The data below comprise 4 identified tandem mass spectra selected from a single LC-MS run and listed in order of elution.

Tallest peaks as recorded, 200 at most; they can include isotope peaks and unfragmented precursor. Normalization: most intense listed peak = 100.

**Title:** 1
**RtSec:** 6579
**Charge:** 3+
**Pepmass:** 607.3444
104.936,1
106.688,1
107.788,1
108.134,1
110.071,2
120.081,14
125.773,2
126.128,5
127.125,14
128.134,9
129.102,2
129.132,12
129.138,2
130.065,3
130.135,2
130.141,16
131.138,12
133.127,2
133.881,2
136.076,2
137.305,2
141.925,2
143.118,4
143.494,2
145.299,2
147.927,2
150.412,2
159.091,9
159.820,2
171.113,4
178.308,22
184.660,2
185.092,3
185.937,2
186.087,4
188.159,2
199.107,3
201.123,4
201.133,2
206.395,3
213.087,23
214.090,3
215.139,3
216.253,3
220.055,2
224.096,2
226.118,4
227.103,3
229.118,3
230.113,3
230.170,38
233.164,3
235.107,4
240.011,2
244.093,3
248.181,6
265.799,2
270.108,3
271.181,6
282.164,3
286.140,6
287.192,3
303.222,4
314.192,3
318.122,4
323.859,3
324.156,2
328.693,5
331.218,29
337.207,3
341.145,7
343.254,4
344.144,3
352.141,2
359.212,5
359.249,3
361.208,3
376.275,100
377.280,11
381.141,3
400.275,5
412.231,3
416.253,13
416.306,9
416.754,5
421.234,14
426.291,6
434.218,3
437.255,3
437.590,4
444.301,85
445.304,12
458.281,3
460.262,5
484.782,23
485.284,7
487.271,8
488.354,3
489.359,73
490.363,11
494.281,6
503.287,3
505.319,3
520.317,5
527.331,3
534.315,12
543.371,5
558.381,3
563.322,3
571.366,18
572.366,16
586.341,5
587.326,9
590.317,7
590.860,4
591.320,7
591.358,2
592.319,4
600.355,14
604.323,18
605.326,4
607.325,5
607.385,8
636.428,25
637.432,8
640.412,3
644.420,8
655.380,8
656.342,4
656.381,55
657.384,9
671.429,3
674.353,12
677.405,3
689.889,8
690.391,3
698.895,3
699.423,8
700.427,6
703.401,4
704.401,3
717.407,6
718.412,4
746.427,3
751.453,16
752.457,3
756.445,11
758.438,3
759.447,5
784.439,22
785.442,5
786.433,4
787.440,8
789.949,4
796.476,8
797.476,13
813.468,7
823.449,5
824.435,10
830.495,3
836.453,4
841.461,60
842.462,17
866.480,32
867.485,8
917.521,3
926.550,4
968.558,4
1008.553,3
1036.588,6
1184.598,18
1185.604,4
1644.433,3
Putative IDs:
1. [TMT6plex]-TLPDQGLDDFLK[TMT6plex] (confidence 99%)
Peak annotations: 120.081 is imm. F, 126.128 is reporter ion, 127.125 is reporter ion, 128.134 is reporter ion, 129.132 is reporter ion, 129.138 is reporter ion, 130.135 is reporter ion, 130.141 is reporter ion, 131.138 is reporter ion, 143.118 is internal GL-CO, 171.113 is internal GL, 185.092 is internal PD-CO, 186.087 is internal QG, 201.123 is internal LD-CO, 213.087 is internal PD, 214.090 is internal PD isotope, 229.118 is internal LD, 230.170 is tag ion, 244.093 is internal DQ, 286.140 is internal GLD, 303.222 is a1, 331.218 is b1, 341.145 is internal PDQ, 344.144 is internal LDD, 359.249 is y1-NH3, 376.275 is y1, 377.280 is y1 isotope, 416.306 is a2, 426.291 is b2-H2O, 444.301 is b2, 445.304 is b2 isotope, 489.359 is y2, 490.363 is y2 isotope, 636.428 is y3, 637.432 is y3 isotope, 656.381 is b4, 657.384 is b4 isotope, 751.453 is y4, 752.457 is y4 isotope, 756.445 is a5, 784.439 is b5, 785.442 is b5 isotope, 813.468 is a6, 823.449 is b6-H2O, 824.435 is b6-NH3, 841.461 is b6, 842.462 is b6 isotope, 866.480 is y5, 867.485 is y5 isotope, 1036.588 is y7, 1184.598 is b9, 1185.604 is b9 isotope

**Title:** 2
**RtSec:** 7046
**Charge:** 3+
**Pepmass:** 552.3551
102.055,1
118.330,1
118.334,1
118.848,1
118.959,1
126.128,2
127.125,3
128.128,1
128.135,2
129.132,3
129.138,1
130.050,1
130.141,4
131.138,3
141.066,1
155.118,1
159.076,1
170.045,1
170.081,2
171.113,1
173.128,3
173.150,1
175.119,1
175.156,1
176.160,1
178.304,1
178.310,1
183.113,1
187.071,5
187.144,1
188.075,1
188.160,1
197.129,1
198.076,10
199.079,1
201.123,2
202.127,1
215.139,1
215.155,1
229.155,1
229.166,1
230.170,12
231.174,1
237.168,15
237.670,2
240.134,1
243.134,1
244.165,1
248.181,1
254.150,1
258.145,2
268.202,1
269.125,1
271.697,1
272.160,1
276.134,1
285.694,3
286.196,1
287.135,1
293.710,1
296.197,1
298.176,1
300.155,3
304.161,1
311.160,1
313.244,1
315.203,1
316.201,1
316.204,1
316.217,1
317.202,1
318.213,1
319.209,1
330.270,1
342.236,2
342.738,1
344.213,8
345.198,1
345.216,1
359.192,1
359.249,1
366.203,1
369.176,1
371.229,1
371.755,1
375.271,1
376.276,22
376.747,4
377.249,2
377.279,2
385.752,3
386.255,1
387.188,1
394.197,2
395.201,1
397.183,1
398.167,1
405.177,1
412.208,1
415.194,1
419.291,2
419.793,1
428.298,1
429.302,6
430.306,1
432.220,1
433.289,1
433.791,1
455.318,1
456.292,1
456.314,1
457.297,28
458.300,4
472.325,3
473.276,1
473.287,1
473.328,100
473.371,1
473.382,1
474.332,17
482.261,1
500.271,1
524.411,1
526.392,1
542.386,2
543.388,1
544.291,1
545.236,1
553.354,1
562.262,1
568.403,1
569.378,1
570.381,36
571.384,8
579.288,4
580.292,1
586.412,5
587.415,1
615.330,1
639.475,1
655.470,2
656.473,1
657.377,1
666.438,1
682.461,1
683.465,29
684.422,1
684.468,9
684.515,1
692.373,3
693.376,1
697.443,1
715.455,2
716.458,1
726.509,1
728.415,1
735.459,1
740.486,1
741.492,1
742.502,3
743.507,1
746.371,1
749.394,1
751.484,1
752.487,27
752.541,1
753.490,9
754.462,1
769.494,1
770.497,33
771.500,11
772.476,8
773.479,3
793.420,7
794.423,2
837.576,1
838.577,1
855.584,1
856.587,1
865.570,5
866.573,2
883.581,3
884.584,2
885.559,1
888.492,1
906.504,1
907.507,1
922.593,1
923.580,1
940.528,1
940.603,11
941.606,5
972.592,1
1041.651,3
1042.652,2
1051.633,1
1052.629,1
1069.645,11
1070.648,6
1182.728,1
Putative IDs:
1. [TMT6plex]-NILLSIGELPK[TMT6plex] (confidence 99%)
Peak annotations: 102.055 is imm. E, 126.128 is reporter ion, 127.125 is reporter ion, 128.128 is reporter ion, 128.135 is reporter ion, 129.132 is reporter ion, 129.138 is reporter ion, 130.141 is reporter ion, 131.138 is reporter ion, 159.076 is internal GE-CO, 171.113 is internal IG, 173.128 is internal LS-CO, 183.113 is internal LS-H2O, 187.071 is internal GE, 188.075 is internal GE isotope, 201.123 is internal LS, 202.127 is internal LS isotope, 215.139 is internal EL-CO, 230.170 is tag ion, 231.174 is tag ion isotope, 237.168 is y2 2+, 237.670 is y2 2+ isotope, 240.134 is internal SIG-H2O, 243.134 is internal EL, 258.145 is internal SIG, 293.710 is y3 2+, 300.155 is internal IGE, 316.217 is a1, 344.213 is b1, 345.216 is b1 isotope, 359.249 is y1-NH3, 371.229 is internal LSIG, 376.276 is y1, 377.279 is y1 isotope, 387.188 is internal SIGE, 429.302 is a2, 430.306 is a2 isotope, 455.318 is y2-H2O, 457.297 is b2, 458.300 is b2 isotope, 473.328 is y2, 474.332 is y2 isotope, 542.386 is a3, 543.388 is a3 isotope, 568.403 is y3-H2O, 570.381 is b3, 571.384 is b3 isotope, 586.412 is y3, 587.415 is y3 isotope, 655.470 is a4, 656.473 is a4 isotope, 666.438 is b4-NH3, 683.465 is b4, 684.468 is b4 isotope, 697.443 is y4-H2O, 715.455 is y4, 716.458 is y4 isotope, 742.502 is a5, 743.507 is a5 isotope, 752.487 is b5-H2O, 753.490 is b5-H2O isotope, 754.462 is y5-H2O, 770.497 is b5, 771.500 is b5 isotope, 772.476 is y5, 773.479 is y5 isotope, 855.584 is a6, 856.587 is a6 isotope, 865.570 is b6-H2O, 866.573 is b6-H2O isotope, 883.581 is b6, 884.584 is b6 isotope, 885.559 is y6, 922.593 is b7-H2O, 923.580 is b7-NH3, 940.603 is b7, 941.606 is b7 isotope, 972.592 is y7, 1041.651 is a8, 1042.652 is a8 isotope, 1051.633 is b8-H2O, 1069.645 is b8, 1070.648 is b8 isotope, 1182.728 is b9

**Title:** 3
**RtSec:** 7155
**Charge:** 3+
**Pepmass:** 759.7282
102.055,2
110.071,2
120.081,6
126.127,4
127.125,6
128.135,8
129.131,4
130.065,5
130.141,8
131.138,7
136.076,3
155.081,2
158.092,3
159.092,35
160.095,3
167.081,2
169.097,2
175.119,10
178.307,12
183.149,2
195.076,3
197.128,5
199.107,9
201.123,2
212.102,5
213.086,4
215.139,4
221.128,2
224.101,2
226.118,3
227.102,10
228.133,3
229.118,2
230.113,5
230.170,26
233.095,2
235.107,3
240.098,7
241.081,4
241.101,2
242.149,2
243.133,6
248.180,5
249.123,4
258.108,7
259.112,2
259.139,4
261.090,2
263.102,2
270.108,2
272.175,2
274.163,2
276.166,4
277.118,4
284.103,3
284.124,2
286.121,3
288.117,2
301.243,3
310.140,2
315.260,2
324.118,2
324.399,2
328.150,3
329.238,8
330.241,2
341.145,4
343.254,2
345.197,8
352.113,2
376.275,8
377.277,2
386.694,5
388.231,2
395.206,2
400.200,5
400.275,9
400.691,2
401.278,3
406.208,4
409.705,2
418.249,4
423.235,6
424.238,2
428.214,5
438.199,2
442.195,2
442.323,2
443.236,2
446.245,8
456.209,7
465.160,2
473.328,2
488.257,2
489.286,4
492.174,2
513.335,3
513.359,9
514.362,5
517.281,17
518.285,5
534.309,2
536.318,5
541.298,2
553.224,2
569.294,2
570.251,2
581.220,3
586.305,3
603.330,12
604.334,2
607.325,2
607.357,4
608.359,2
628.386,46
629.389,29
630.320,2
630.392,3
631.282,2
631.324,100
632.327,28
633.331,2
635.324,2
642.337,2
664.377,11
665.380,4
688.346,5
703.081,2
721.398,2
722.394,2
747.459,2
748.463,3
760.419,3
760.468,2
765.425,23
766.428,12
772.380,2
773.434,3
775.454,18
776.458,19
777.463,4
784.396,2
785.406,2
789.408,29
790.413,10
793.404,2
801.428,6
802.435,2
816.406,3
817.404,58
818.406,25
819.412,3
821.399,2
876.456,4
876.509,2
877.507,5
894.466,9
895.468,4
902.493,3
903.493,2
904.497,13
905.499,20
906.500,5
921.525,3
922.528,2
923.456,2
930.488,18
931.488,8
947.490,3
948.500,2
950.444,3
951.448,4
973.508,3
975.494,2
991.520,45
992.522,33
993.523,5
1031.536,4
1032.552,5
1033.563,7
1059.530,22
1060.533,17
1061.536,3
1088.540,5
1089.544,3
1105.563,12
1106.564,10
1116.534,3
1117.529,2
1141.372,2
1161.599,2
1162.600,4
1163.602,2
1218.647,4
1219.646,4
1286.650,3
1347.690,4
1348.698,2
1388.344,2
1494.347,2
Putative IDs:
1. [TMT6plex]-DTANWLEINPETGAIFTR (confidence 99%)
Peak annotations: 102.055 is imm. E, 120.081 is imm. F, 126.127 is reporter ion, 127.125 is reporter ion, 128.135 is reporter ion, 129.131 is reporter ion, 130.141 is reporter ion, 131.138 is reporter ion, 158.092 is y1-NH3, 159.092 is imm. W, 160.095 is imm. W isotope, 175.119 is y1, 199.107 is internal PE-CO, 212.102 is internal NP, 215.139 is internal LE-CO, 221.128 is internal FT-CO, 227.102 is internal PE, 228.133 is internal IN, 230.113 is internal TGA, 230.170 is tag ion, 242.149 is internal GAI, 243.133 is internal LE, 249.123 is internal FT, 259.139 is y2-NH3, 270.108 is internal ETG-H2O, 276.166 is y2, 288.117 is internal ETG, 310.140 is internal PET-H2O, 328.150 is internal PET, 341.145 is internal NPE, 345.197 is b1, 406.208 is y3-NH3, 418.249 is a2, 423.235 is y3, 424.238 is y3 isotope, 442.195 is internal NPET, 446.245 is b2, 456.209 is internal PETGA, 489.286 is a3, 517.281 is b3, 518.285 is b3 isotope, 536.318 is y4, 569.294 is internal PETGAI, 603.330 is a4, 604.334 is a4 isotope, 607.357 is y5, 608.359 is y5 isotope, 631.324 is b4, 632.327 is b4 isotope, 633.331 is b4 2nd isotope, 664.377 is y6, 665.380 is y6 isotope, 765.425 is y7, 766.428 is y7 isotope, 789.408 is a5, 790.413 is a5 isotope, 817.404 is b5, 818.406 is b5 isotope, 819.412 is b5 2nd isotope, 876.456 is y8-H2O, 894.466 is y8, 895.468 is y8 isotope, 902.493 is a6, 903.493 is a6 isotope, 930.488 is b6, 931.488 is b6 isotope, 973.508 is y9-H2O, 991.520 is y9, 992.522 is y9 isotope, 993.523 is y9 2nd isotope, 1031.536 is a7, 1059.530 is b7, 1060.533 is b7 isotope, 1061.536 is b7 2nd isotope, 1088.540 is y10-NH3, 1089.544 is y10-NH3 isotope, 1105.563 is y10, 1106.564 is y10 isotope, 1218.647 is y11, 1219.646 is y11 isotope, 1286.650 is b9, 1347.690 is y12, 1348.698 is y12 isotope

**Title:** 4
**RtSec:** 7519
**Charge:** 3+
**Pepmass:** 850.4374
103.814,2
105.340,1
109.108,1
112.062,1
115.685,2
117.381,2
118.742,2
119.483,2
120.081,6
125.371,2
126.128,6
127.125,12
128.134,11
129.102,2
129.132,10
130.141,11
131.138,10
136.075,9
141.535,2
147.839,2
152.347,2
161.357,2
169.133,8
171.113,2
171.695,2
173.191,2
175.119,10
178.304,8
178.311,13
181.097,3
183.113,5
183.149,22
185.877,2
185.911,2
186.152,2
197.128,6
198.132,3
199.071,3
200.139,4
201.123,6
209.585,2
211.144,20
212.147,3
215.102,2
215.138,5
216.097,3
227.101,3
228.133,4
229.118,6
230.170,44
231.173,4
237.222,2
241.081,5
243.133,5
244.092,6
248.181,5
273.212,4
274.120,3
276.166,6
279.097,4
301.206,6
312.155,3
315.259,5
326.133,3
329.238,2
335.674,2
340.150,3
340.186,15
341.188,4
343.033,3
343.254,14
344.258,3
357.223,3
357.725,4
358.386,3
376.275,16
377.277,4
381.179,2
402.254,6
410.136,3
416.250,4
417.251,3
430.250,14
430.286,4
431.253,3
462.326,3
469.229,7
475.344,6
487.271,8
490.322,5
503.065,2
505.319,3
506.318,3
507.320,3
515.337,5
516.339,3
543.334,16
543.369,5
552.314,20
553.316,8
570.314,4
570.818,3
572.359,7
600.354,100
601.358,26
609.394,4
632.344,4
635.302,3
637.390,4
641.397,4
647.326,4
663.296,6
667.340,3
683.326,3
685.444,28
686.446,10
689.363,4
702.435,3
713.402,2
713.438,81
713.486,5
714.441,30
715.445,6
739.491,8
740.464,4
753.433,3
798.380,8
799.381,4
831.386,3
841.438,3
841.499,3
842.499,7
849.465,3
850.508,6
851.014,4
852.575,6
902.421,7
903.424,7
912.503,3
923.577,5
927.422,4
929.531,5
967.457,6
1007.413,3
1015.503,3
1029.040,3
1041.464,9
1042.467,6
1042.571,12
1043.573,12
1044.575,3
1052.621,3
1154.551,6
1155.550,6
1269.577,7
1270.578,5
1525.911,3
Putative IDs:
1. [TMT6plex]-AELGIPLEEVDLNEMDYLTR (confidence 99%)
Peak annotations: 126.128 is reporter ion, 127.125 is reporter ion, 128.134 is reporter ion, 129.132 is reporter ion, 130.141 is reporter ion, 131.138 is reporter ion, 136.075 is imm. Y, 175.119 is y1, 230.170 is tag ion, 231.173 is tag ion isotope, 273.212 is a1, 276.166 is y2, 301.206 is b1, 340.186 is internal PLE, 341.188 is internal PLE isotope, 402.254 is a2, 410.136 is internal MDY, 430.250 is b2, 431.253 is b2 isotope, 469.229 is internal PLEE, 515.337 is a3, 516.339 is a3 isotope, 543.334 is b3, 552.314 is y4, 553.316 is y4 isotope, 572.359 is a4, 600.354 is b4, 601.358 is b4 isotope, 667.340 is y5, 683.326 is internal PLEEVD, 685.444 is a5, 686.446 is a5 isotope, 713.438 is b5, 714.441 is b5 isotope, 715.445 is b5 2nd isotope, 798.380 is y6, 799.381 is y6 isotope, 923.577 is b7, 927.422 is y7, 1041.464 is y8, 1042.467 is y8 isotope, 1052.621 is b8, 1154.551 is y9, 1155.550 is y9 isotope, 1269.577 is y10, 1270.578 is y10 isotope

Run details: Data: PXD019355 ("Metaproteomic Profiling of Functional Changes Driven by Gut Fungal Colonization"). The biological material was derived from Mus musculus. Experimental condition: material: jejunal tissue. Digestion: trypsin. Instrument used: Orbitrap Fusion Lumos. Fragmentation used: HCD.